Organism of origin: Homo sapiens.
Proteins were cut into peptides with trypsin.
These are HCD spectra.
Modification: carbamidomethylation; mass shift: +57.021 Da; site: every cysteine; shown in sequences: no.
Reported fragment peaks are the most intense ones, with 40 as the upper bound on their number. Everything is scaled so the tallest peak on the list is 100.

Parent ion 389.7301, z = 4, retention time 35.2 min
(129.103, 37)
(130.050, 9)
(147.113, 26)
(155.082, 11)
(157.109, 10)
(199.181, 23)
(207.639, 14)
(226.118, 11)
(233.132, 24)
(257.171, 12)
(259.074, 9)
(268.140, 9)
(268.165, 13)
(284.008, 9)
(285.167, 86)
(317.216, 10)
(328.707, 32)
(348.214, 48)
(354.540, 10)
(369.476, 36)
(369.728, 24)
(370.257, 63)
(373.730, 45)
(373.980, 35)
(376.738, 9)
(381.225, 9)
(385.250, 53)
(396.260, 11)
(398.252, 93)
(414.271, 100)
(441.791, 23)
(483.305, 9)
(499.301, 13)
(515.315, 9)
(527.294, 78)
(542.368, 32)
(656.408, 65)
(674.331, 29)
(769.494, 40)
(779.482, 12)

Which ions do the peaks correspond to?
147.113: y1 +K, 317.216: y3 +GL, 414.271: y4 +P, 207.639: y4^2, 542.368: y5 +K, 656.408: y6 +N, 328.707: y6^2, 769.494: y7 +L, 385.250: y7^2, 257.171: y7^3, 441.791: y8^2 +I, 515.315: y9^2 +M(+15.99), 285.167: b2 +RQ, 398.252: b3 +L, 527.294: b4 +E, 674.331: b5 +M(+15.99), 129.103: y1-H2O, 396.260: y4-H2O, 376.738: y7-NH3^2, 268.140: b2-NH3, 381.225: b3-NH3, 370.257: a3, 499.301: a4, 373.730: parent-CH4SO^4, 155.082: internal PG, 268.165: internal PGL, 373.980: parent-CH4SO^4 isotope

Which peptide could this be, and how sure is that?
RQLEM(+15.99)ILNKPGLK, probability 99%

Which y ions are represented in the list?
y1, y3, y4, y5, y6, y7, y8 and y9.